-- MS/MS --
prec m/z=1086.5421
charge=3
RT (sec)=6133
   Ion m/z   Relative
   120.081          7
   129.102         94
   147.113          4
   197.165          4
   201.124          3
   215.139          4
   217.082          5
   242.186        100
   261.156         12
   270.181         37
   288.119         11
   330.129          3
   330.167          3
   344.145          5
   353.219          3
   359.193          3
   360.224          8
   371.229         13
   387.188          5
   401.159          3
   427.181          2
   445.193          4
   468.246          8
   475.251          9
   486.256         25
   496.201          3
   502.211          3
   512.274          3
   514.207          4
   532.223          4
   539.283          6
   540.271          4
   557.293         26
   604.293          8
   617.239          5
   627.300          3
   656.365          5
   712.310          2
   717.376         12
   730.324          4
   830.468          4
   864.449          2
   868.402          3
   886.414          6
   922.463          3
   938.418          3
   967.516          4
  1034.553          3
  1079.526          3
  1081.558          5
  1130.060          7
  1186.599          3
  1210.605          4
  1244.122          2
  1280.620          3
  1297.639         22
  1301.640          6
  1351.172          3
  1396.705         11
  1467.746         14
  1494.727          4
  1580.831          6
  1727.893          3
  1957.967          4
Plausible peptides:
#1 (cam)-VLTDAVDDITSIDDFLAVSENHILEDVNK - favoured, 70%
Measured neutral mass: 3256.604 Da
Ion assignments: a2 at 242.19; a1 at 129.10; b2 at 270.18; b5 at 557.29; b4 at 486.26; y11 at 1297.64; y13 at 1467.75; b3 at 371.23; y6 at 717.38; y2 at 261.16; int TDA at 288.12; y12 at 1396.71; y4 at 475.25; b4-H2O at 468.25; y5 at 604.29; y3 at 360.22; imm. F at 120.08; y20 2+ at 1130.06; b8 at 886.41; y14 at 1580.83; b5-H2O at 539.28; y23 2+ at 1301.64; int TD at 217.08; y9 at 1081.56; b6 at 656.37; int TDAV at 387.19; int DDI at 344.15; y7 at 830.47; y17 at 1957.97; int LT at 215.14; y27 2+ at 1494.73; y8 at 967.52; y1 at 147.11; y10 at 1210.61; int DDIT at 445.19; int VDD at 330.13; y15 at 1727.89; y19 2+ at 1079.53; y6 2+ at 359.19; int SI at 201.12; b8-H2O at 868.40; int LTD at 330.17; y11-NH3 at 1280.62; y21 2+ at 1186.60; b3-H2O at 353.22; y24 2+ at 1351.17; y15 2+ at 864.45; y22 2+ at 1244.12

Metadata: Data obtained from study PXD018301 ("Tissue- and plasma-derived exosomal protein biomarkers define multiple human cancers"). Species in the dataset: Homo sapiens and Mus musculus. The protein sample was treated with trypsin for digestion. Fragmentation used: HCD.